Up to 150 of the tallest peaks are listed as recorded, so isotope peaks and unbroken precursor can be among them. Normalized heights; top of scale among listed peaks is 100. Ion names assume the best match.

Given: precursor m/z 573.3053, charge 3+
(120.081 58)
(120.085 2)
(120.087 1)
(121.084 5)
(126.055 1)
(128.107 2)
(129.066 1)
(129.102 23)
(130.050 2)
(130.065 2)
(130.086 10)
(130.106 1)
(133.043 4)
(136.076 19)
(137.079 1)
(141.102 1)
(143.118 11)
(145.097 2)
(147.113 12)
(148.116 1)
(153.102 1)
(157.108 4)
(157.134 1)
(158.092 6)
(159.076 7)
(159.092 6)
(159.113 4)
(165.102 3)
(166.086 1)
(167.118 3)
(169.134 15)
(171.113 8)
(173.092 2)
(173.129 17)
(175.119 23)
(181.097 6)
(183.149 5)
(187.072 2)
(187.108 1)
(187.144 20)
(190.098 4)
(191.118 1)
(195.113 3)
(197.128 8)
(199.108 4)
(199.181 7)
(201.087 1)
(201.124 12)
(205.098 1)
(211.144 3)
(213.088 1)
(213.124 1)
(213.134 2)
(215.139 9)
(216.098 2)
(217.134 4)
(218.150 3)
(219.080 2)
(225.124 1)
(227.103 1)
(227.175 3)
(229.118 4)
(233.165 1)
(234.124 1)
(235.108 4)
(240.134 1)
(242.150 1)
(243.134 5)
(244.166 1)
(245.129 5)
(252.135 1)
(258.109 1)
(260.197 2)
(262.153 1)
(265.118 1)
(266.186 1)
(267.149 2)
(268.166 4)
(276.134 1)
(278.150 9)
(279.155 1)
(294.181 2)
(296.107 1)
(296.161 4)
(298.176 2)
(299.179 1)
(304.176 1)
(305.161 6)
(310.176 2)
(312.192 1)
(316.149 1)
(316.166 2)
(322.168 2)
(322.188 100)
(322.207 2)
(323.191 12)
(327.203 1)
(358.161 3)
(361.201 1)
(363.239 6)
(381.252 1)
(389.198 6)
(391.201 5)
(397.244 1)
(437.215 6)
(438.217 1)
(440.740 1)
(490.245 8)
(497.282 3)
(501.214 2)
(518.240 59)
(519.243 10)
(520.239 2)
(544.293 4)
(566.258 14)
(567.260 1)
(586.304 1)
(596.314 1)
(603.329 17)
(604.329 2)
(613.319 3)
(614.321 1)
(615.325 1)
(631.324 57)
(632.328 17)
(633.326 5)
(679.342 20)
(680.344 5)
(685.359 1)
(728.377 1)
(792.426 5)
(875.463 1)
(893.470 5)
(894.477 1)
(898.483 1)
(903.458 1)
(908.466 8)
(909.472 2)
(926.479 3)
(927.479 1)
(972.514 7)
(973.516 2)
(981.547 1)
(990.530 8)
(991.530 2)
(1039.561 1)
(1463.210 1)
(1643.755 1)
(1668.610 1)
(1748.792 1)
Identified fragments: 120.08 Imm-F, 121.08 Imm-F isotope, 157.11 y1-H2O, 158.09 y1-NH3, 167.12 internal PP-CO, 171.11 internal PT-CO, 175.12 y1, 181.10 internal PT-H2O, 183.15 internal LP-CO, 187.14 internal TI-CO, 195.11 internal PP, 197.13 internal TI-H2O, 199.11 internal PT, 199.18 internal IL-CO, 211.14 internal LP, 215.14 internal TI, 225.12 internal EL-H2O, 227.18 internal IL, 243.13 internal EL, 278.15 internal PPT-H2O, 279.16 internal PPT-H2O isotope, 294.18 internal PTI-H2O, 296.16 internal PPT, 304.18 y2-H2O, 305.16 y2-NH3, 312.19 internal PTI, 316.17 b5^2+, 322.19 y2, 323.19 y2 isotope, 358.16 internal LED, 361.20 a3, 389.20 b3, 437.22 y3, 438.22 y3 isotope, 490.25 a4, 501.21 b4-NH3, 518.24 b4, 519.24 b4 isotope, 544.29 y9^2+, 566.26 y4, 567.26 y4 isotope, 603.33 a5, 604.33 a5 isotope, 613.32 b5-H2O, 614.32 b5-H2O isotope, 615.33 b5-H2O 2nd isotope, 631.32 b5, 632.33 b5 isotope, 633.33 b5 2nd isotope, 679.34 y5, 680.34 y5 isotope, 728.38 b6, 792.43 y6, 875.46 y7-H2O, 893.47 y7, 894.48 y7 isotope, 898.48 a8, 908.47 b8-H2O, 909.47 b8-H2O isotope, 926.48 b8, 927.48 b8 isotope, 972.51 y8-H2O, 973.52 y8-H2O isotope, 990.53 y8, 991.53 y8 isotope, 1039.56 b9
Likeliest peptide: RTMELPPTILEDFR
P(correct): 99%
Next best: n/a
PTMs: none
Elemental formula: C76H124N20O23S
Theoretical neutral mass: 1716.8869 Da
Error: +4.2 ppm
Bonds covered: 11 of 13
Precursor neutral mass: 1716.894 Da

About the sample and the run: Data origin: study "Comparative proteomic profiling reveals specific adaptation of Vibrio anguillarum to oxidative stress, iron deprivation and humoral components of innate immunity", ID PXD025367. The study examines how the fish pathogen Vibrio anguillarum adapts its proteome to conditions mimicking vibriosis: growth phase, oxidative stress, iron limitation and exposure to salmon serum (complement). Cell pellets and secretomes were profiled by label-free proteomics. Conditions of this sample: organism: Vibrio anguillarum. Enzymatic digestion was performed using trypsin. Peptides were fragmented with HCD and the spectra were recorded on Q Exactive.